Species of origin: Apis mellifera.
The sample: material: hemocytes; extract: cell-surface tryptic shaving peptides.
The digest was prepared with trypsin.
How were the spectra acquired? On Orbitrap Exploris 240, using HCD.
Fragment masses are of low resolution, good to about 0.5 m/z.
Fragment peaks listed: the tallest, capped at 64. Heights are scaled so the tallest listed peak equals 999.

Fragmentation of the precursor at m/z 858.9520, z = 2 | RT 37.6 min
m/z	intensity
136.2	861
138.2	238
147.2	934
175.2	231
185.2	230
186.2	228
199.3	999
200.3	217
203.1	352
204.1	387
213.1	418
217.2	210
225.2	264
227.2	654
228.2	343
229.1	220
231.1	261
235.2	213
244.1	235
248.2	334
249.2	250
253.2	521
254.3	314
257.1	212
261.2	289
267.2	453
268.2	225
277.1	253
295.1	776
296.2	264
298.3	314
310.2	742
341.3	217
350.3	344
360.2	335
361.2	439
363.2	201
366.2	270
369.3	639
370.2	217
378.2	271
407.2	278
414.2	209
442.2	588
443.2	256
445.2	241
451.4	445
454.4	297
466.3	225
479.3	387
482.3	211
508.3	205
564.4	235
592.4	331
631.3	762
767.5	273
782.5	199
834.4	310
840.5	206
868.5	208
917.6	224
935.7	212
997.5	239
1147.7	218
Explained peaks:
147.2: y1 +K
310.2: y2 +Y
782.5: y6
442.2: y7(2+) +T
997.5: y8 +N
227.2: b2 +LL
479.3: b4 +DH
592.4: b5 +L
834.4: b7 +QN
1147.7: b10 +TPD
917.6: b8-H2O
199.3: a2
564.4: a5
136.2: Imm-Y
Best hit: LLDHLQNTPDFLYK
Est. probability: 99%
Mass error: +0.7 ppm; Intensity explained: 31%; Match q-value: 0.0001; Order not fixed by the main ion series: D3-H4, P9-D10, F11-L12